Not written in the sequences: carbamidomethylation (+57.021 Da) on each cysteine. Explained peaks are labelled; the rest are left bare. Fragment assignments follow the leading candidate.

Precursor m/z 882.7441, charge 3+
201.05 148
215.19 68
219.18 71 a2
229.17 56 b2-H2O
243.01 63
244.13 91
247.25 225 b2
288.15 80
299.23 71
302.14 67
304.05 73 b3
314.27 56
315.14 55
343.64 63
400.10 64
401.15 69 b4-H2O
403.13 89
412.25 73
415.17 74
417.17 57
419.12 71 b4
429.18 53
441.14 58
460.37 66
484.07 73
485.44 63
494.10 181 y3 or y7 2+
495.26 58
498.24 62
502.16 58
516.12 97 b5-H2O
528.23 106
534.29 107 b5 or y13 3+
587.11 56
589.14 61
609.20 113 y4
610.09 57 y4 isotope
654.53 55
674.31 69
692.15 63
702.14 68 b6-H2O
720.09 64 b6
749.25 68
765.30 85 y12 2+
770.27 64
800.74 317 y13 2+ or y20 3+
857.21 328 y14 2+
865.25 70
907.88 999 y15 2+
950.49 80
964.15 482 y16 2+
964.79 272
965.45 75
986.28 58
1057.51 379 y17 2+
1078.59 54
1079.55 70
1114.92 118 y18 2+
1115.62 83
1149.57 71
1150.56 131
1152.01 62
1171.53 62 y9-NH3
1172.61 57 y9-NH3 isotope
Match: MDGDDWLTIANIISDVYDDYRR
Estimated confidence: 0.99
Modifications: none
Calculated mass: 2645.2068 Da
Share of listed intensity explained: 56%
Backbone bonds with an ion: 9 of 21
Protein: Uncharacterized protein (zpcQ, S5DTN8)
Precursor neutral mass: 2645.210 Da
Order taken from the database: M1-D2, I9-A10, N11-D18, D19-R22

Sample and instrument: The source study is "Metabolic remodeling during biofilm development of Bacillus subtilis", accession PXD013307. Biological source: Bacillus subtilis subsp. subtilis NCIB 3610 = ATCC 6051 = DSM 10. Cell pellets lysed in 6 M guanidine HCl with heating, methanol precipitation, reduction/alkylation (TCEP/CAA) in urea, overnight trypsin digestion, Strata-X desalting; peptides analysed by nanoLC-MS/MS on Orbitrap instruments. Recorded for this sample: strain: NCIB 3610; material: pellicle biofilm cells; time: 28 h. Cleaved with trypsin. The experiment used HCD for fragmentation. Fragments were measured at unit resolution, so match them within 0.5 m/z.